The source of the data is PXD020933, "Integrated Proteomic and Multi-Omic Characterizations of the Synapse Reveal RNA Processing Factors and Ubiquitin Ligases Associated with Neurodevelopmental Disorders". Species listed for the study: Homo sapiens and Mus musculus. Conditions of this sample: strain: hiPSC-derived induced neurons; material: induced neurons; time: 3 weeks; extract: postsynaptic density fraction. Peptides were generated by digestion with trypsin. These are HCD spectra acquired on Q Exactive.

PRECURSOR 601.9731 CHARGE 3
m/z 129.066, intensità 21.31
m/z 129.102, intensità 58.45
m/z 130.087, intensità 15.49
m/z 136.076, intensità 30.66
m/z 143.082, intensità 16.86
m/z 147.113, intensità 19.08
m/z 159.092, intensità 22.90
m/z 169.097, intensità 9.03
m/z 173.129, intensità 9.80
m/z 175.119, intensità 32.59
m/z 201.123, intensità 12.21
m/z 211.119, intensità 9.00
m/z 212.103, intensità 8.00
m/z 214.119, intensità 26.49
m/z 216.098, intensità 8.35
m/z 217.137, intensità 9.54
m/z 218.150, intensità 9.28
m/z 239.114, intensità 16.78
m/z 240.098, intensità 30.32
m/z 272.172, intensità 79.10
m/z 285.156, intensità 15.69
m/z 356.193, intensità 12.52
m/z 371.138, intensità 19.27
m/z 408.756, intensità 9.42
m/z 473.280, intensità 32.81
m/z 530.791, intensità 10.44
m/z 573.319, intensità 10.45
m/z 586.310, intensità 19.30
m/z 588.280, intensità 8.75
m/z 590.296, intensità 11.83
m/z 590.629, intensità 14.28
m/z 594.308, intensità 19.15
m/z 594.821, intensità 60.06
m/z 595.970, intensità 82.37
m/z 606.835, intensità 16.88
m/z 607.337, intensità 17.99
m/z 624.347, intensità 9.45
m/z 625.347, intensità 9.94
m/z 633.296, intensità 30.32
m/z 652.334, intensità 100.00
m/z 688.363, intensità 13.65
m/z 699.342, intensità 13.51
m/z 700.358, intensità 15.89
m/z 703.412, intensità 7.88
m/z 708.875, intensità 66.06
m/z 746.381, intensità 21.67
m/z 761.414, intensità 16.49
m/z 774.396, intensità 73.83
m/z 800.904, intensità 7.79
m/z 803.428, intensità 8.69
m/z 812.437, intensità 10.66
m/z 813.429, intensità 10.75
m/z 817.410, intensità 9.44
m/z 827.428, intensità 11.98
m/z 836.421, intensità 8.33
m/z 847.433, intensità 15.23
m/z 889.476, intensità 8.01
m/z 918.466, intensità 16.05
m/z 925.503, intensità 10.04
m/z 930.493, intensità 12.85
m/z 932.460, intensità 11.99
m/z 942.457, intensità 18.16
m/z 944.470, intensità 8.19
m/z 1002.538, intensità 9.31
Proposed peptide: QQMLDQDELLASTRR
Conf.: almost certain, 99%
Other candidates: -
Mods: none; Precursor mass error: +1.6 ppm; Measured neutral mass: 1802.897 Da
Fragment annotation:
652.334: y11++
595.970: p-H2O+++
774.396: y13++
708.875: y12++
594.821: y10++
473.280: y8++
175.119: y1
240.098: b2-NH3
586.310: y10-NH3++
371.138: b3-NH3
239.114: b2-H2O
700.358: y12-NH3++
530.791: y9++
408.756: y7++